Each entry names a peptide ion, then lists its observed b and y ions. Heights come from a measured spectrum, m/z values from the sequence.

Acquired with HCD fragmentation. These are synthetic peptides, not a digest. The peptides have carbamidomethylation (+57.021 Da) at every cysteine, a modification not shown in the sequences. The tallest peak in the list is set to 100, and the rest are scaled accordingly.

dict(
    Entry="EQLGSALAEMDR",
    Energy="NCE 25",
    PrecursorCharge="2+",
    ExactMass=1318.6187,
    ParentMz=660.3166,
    mz=[175.119,258.108,290.146,371.193,421.186,428.214,475.224,515.246,531.766,550.229,586.283,595.795,621.266,699.367,734.350,770.404,805.387,892.419,949.441,1062.525],
    intensity=[10,53,7,13,14,2,2,2,17,24,5,3,73,4,60,2,45,32,100,72],
    assignment=["y(1)","b(2)","y(2)","b(3)","y(3)","b(4)","y(9)^2+","b(5)","y(10)^2+","y(4)","b(6)","y(11)^2+","y(5)","b(7)","y(6)","b(8)","y(7)","y(8)","y(9)","y(10)"]
)

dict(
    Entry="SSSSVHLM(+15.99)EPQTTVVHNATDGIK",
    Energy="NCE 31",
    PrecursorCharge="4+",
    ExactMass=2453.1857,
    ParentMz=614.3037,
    mz=[147.113,175.071,260.197,317.218,428.220,432.245,477.754,494.263,533.293,577.812,585.263,604.330,628.336,669.670,692.365,702.693,718.373,731.704,740.891,760.714,789.725,805.413,845.382,855.432,878.930,935.472,954.500,974.425,1004.002,1053.569,1154.616,1255.664],
    intensity=[94,100,12,37,44,10,19,35,27,24,13,25,42,35,16,12,66,35,70,99,26,11,16,78,11,18,69,22,12,37,20,11],
    assignment=["y(1)","b(2)","y(2)","y(3)","y(8)^2+","y(4)","y(9)^2+","y(14)^3+","y(5)","y(11)^2+","b(6)","y(6)","y(12)^2+","y(18)^3+","y(13)^2+","y(19)^3+","y(7)","y(20)^3+","y(14)^2+","y(21)^3+","y(22)^3+","y(15)^2+","b(8)","y(8)","y(16)^2+","y(17)^2+","y(9)","b(9)","y(18)^2+","y(10)","y(11)","y(12)"]
)

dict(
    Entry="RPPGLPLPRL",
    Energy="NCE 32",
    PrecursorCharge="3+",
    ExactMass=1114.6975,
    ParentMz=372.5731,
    mz=[132.102,254.161,261.163,288.203,298.200,309.690,351.214,385.256,408.235,498.340,521.319,595.393],
    intensity=[2,15,1,3,7,3,2,87,100,21,47,64],
    assignment=["y(1)","b(2)","b(5)^2+","y(2)","y(5)^2+","b(6)^2+","b(3)","y(3)","b(4)","y(4)","b(5)","y(5)"]
)

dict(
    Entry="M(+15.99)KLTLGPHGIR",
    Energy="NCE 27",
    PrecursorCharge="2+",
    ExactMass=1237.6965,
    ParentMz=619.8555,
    mz=[175.119,276.138,288.203,345.224,389.222,482.283,482.290,490.269,579.336,603.353,636.358,660.375,749.442,850.489,963.573,1064.592,1091.668],
    intensity=[26,47,4,13,44,5,5,10,36,16,82,11,36,100,79,5,6],
    assignment=["y(1)","b(2)","y(2)","y(3)","b(3)","y(4)","y(9)^2+","b(4)","y(5)","b(5)","y(6)","b(6)","y(7)","y(8)","y(9)","b(10)","y(10)"]
)

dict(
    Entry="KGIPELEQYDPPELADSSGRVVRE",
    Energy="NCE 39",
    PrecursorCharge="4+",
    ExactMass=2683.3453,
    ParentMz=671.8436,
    mz=[148.060,186.124,299.208,304.162,358.214,445.246,472.248,502.298,502.760,504.599,525.303,538.278,587.293,594.820,597.295,638.387,659.341,707.868,756.394,767.430,889.485,895.488,1058.552,1173.579],
    intensity=[56,8,24,10,3,30,10,4,5,23,19,11,5,31,9,20,25,91,100,16,7,16,7,9],
    assignment=["y(1)","b(2)","b(3)","y(2)","y(6)^2+","y(8)^2+","y(13)^3+","y(4)","y(9)^2+","y(14)^3+","b(5)","y(10)^2+","b(10)^2+","y(11)^2+","y(16)^3+","b(6)","y(12)^2+","y(13)^2+","y(14)^2+","b(7)","y(8)","b(8)","b(9)","b(10)"]
)

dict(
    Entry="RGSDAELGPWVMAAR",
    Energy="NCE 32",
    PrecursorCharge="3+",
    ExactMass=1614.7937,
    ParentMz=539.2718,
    mz=[175.119,317.193,365.180,393.691,415.721,416.189,444.231,448.234,487.226,535.257,547.302,616.269,729.353,730.354,733.381,786.374,830.434,887.456,1069.506],
    intensity=[20,22,5,6,54,6,5,70,20,7,76,100,27,6,58,90,47,25,9],
    assignment=["y(1)","y(3)","b(7)^2+","b(8)^2+","y(7)^2+","b(4)","y(8)^2+","y(4)","b(5)","b(10)^2+","y(5)","b(6)","b(7)","y(14)^2+","y(6)","b(8)","y(7)","y(8)","b(10)"]
)